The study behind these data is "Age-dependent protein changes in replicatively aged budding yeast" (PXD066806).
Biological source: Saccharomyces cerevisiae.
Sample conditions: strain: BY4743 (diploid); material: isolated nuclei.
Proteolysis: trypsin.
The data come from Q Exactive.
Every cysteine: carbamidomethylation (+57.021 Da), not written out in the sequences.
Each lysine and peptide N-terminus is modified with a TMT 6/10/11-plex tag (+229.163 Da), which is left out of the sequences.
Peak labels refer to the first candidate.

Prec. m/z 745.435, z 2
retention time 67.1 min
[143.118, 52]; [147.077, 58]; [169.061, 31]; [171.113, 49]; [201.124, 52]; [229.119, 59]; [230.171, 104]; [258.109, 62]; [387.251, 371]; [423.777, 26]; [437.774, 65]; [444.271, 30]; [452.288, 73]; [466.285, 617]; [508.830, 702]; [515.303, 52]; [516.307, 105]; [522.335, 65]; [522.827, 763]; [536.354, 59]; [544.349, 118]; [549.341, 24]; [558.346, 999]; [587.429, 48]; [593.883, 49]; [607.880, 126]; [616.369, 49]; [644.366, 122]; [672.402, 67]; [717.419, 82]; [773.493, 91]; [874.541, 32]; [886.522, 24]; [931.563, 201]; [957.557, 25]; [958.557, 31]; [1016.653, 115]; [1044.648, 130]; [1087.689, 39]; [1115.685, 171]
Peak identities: 147.077 = y2+ +GA; 587.429 = b1+ +K; 773.493 = b3+ +AD; 874.541 = b4+ +T; 931.563 = b5+ +G; 466.285 = b5++; 1044.648 = b6+ +I; 522.827 = b6++; 1115.685 = b7+ +A; 558.346 = b7++; 607.880 = b8++ +V; 672.402 = b9++ +E; 258.109 = y3-H2O+; 549.341 = b7-H2O++; 1016.653 = a6+; 1087.689 = a7+; 143.118 = int(GI-CO); 171.113 = int(GI); 201.124 = int(VE-CO); 229.119 = int(VE); 230.171 = tag ion
Peptide: KADTGIAVEGA (99%)
Elemental formula: C59[13C]8H114N14[15N]2O21; Calculated mass: 1488.8554 Da; Bond coverage: 8 of 10